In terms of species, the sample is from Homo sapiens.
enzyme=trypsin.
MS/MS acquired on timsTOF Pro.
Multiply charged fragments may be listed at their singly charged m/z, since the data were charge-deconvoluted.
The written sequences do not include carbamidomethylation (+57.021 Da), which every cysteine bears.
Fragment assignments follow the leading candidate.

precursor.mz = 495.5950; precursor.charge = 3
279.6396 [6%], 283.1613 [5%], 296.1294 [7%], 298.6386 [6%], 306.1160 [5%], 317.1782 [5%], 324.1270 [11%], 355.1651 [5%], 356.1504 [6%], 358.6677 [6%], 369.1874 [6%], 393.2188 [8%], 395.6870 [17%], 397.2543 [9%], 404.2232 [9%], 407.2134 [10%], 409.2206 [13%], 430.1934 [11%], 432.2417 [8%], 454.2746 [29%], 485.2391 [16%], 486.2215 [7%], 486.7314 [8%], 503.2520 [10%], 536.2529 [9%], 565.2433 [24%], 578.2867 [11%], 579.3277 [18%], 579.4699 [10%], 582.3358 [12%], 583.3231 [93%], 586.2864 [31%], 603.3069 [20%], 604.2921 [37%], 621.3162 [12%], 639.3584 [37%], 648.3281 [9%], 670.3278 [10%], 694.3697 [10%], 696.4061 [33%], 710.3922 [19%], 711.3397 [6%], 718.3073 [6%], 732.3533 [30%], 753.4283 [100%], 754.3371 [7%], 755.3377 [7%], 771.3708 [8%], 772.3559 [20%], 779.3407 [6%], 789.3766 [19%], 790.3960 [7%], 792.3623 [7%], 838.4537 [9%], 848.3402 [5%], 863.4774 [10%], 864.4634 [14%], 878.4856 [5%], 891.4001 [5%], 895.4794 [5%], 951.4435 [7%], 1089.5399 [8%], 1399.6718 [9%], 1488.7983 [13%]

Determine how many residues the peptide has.
14 amino acid residues.

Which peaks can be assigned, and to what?
283.1613 y5-H2O++ | 397.2543 y3 | 432.2417 y8-H2O++ | 454.2746 y4 | 485.2391 b5-H2O | 486.2215 b5-NH3 | 503.2520 b5 | 536.2529 b11-NH3++ | 583.3231 y5 | 586.2864 b6-H2O | 604.2921 b6 | 670.3278 y13-NH3++ | 696.4061 y6 | 732.3533 b7 | 753.4283 y7 | 771.3708 b8-H2O | 772.3559 b8-NH3 | 789.3766 b8 | 863.4774 y8-H2O | 864.4634 y8-NH3

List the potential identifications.
KETSGTQGIEGHLK (prob. 99%)

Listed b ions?
b5, b6, b7 and b8.

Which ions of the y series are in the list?
y3, y4, y5, y6 and y7.

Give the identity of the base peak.
m/z 753.4283 corresponds to y7, i.e. the last 7 residues (GIEGHLK), charge 1+.

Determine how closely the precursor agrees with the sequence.
m/z (calc) = 495.5950; error = +0.1 ppm.